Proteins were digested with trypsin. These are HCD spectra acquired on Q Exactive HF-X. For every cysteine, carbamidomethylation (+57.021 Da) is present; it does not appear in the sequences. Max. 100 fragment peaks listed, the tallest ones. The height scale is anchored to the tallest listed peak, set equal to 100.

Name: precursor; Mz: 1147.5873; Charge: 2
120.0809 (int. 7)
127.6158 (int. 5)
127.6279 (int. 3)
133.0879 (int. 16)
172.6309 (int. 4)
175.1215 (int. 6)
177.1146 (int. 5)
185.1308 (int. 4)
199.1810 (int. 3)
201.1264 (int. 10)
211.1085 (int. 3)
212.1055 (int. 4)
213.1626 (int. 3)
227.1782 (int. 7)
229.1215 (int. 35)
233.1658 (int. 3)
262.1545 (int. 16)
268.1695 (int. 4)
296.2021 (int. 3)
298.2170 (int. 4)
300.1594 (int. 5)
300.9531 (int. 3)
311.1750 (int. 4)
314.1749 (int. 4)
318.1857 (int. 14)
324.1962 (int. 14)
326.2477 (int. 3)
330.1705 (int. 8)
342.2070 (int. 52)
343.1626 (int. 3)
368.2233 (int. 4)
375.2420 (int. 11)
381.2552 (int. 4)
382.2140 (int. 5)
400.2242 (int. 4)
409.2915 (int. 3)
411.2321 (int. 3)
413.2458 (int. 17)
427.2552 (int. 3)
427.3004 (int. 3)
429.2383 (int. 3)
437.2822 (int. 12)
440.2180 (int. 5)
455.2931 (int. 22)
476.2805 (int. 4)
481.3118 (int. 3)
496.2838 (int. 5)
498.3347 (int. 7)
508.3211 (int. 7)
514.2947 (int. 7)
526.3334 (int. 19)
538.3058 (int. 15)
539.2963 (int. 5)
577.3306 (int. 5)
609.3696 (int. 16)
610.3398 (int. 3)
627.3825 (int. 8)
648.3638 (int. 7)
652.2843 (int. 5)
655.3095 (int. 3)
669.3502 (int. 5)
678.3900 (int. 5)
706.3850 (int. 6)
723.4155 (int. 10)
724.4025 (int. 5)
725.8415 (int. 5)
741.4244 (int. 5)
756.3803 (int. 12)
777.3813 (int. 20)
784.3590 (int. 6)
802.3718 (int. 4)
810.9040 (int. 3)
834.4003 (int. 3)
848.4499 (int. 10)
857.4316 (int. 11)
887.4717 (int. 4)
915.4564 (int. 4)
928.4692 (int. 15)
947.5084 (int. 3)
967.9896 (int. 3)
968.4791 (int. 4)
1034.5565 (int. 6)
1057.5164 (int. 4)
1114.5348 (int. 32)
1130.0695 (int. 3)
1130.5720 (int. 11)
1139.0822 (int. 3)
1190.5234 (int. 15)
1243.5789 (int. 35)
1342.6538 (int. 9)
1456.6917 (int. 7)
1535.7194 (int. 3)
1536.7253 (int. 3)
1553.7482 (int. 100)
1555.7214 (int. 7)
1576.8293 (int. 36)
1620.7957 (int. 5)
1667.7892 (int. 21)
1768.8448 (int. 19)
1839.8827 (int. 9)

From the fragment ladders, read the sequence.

The precursor appears at m/z 1147.5873 with charge 2+; its neutral mass is 2293.160 Da.

y series, read from the C-terminus, beginning at water plus a proton (19.018):
y1 175.1215: +156.1037 = R
y2 262.1545: +87.0330 = S
y3 375.2420: +113.0875 = L/I
y4 538.3058: +163.0638 = Y
y5 669.3502: +131.0444 = M
y6 756.3803: +87.0301 = S
y7 857.4316: +101.0513 = T
y8 928.4692: +71.0376 = A
y9 1057.5164: +129.0472 = E
y10 1114.5348: +57.0184 = G
y11 1243.5789: +129.0441 = E
y12 1342.6538: +99.0749 = V
y13 1456.6917: +114.0379 = N
y14 1553.7482: +97.0565 = P
y15 1667.7892: +114.0410 = N
y16 1768.8448: +101.0556 = T
y17 1839.8827: +71.0379 = A
Gap between the last y ion and the whole peptide (MH+): 454.28 = a gap of unknown composition

b series | from N-terminus | start H+ (1.007):
b2 229.1215: +228.1142 = possibly D + L/I, or E + V (order not shown)
b3 342.2070: +113.0855 = L/I
b4 455.2931: +113.0861 = L/I
b5 526.3334: +71.0403 = A
b6 627.3825: +101.0491 = T
b7 741.4244: +114.0419 = N

Partial sequence: <228.1142>LLATNPNVEGEATSMYLSR. Read L as L or I.

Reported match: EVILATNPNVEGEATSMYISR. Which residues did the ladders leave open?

EV accounts for the 228.1142 gap (calc. 228.111).
The peptide's calculated mass is 2293.126 Da.

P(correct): 99%
Peak assignments: 175.1215 is y1, 185.1308 is internal LA, 201.1264 is a2, 211.1085 is b2-H2O, 212.1055 is internal NP, 213.1626 is internal VI, 227.1782 is internal IL, 229.1215 is b2, 262.1545 is y2, 298.2170 is internal ILA, 311.1750 is internal PNV, 324.1962 is b3-H2O, 326.2477 is internal VIL, 342.2070 is b3, 375.2420 is y3, 400.2242 is internal LATN, 427.3004 is a4, 437.2822 is b4-H2O, 440.2180 is internal PNVE, 455.2931 is b4, 498.3347 is a5, 508.3211 is b5-H2O, 526.3334 is b5, 538.3058 is y4, 609.3696 is b6-H2O, 627.3825 is b6, 669.3502 is y5, 723.4155 is b7-H2O, 724.4025 is b7-NH3, 741.4244 is b7, 756.3803 is y6, 777.3813 is y14++, 834.4003 is y15++, 857.4316 is y7, 928.4692 is y8, 967.9896 is y18-H2O++, 968.4791 is y18-NH3++, 1057.5164 is y9, 1114.5348 is y10, 1139.0822 is precursor-NH3++, 1243.5789 is y11, 1342.6538 is y12, 1456.6917 is y13, 1536.7253 is y14-NH3, 1553.7482 is y14, 1667.7892 is y15, 1768.8448 is y16, 1839.8827 is y17